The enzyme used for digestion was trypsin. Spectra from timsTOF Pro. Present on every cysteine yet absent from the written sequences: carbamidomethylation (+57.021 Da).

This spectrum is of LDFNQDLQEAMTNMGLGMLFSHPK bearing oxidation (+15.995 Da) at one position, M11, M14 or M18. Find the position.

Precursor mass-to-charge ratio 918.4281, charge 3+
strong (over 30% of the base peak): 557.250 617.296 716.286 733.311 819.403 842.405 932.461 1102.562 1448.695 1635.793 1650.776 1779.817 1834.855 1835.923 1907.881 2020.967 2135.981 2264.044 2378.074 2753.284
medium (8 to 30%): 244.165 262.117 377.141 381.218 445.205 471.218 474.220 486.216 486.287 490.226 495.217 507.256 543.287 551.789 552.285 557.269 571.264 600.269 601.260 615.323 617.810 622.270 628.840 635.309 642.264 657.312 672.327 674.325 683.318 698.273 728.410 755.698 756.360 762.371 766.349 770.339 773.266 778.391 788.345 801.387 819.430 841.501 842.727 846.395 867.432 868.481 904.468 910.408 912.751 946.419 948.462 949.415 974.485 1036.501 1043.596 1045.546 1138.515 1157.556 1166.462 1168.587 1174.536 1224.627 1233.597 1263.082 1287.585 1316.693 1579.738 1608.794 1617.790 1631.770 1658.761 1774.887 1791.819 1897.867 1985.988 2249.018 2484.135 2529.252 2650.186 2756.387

Site = M18; peptide = LDFNQDLQEAMTNMGLGM[+15.9949]LFSHPK. The ion evidence from y8 at 932.461, y9 at 1045.546 and y10 at 1102.562 matches a modified M18 and not a modification on M14. Checked against y8 at 932.461, y10 at 1102.562 and y13 at 1448.695: M18 fits, no fit for M11.

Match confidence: very high
Ions assigned: y2 (244.17); int. FN (262.12); int. DFN (377.14); y3 (381.22); int. NQDL (471.22); int. DLQE (486.22); b4 (490.23); y10++ (551.79); b5-H2O (600.27); b5-NH3 (601.26); y5 (615.32); y12++ (674.33); b6-NH3 (716.29); y6 (728.41); b6 (733.31); b7 (846.40); parent-NH3+++ (912.75); y8 (932.46); y9 (1045.55); y10 (1102.56); b10 (1174.54); y11 (1233.60); y22++ (1263.08); y13 (1448.70); y14 (1579.74); y15 (1650.78); y16 (1779.82); y17 (1907.88); y18 (2020.97); y19 (2135.98); y20 (2264.04); y21 (2378.07)